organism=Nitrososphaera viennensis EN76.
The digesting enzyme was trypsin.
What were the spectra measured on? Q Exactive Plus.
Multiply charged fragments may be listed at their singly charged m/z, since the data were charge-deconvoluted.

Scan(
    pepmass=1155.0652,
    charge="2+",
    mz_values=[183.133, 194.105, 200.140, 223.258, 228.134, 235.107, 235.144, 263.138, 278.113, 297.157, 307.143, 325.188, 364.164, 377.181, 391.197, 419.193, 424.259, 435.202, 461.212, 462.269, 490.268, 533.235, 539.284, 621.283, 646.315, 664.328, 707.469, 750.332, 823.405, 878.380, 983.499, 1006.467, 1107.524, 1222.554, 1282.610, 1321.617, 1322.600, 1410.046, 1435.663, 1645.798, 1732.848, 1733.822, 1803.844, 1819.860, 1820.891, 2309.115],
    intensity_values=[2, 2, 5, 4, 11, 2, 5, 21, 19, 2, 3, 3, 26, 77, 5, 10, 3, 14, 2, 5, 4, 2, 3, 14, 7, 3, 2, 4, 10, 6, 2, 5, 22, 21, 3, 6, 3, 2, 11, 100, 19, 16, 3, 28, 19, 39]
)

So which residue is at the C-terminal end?
Lysine (K)

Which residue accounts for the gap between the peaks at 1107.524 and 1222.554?
With a residue mass of 115.027, aspartate (D) matches the gap of 115.030.

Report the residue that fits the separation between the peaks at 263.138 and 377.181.
Spacing 114.043 -> asparagine (N), residue mass 114.043.

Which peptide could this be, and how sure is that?
VYNLSSPINVDTKQEWAGC[+57.0215]K
Confidence: 99%

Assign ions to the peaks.
200.14: int NL-CO, 228.13: int NL, 235.14: a2, 263.14: b2, 278.11: int YN, 307.14: y2, 325.19: int PIN, 364.16: y3, 377.18: b3, 391.20: int YNL, 435.20: y4, 462.27: a4, 490.27: b4, 539.28: int PINVD, 621.28: y5, 646.32: b6-H2O, 664.33: b6, 823.41: y14++, 878.38: y7, 1006.47: y8, 1107.52: y9, 1222.55: y10, 1321.62: y11, 1435.66: y12, 1645.80: y14, 1819.86: y16, 2309.12: precursor

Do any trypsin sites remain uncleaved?
Yes, 1; the enzyme did not cut after K13.

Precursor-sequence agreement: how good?
We calculate m/z 1155.0652, so the error is 0.0 ppm.

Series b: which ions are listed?
b2, b3, b4 and b6.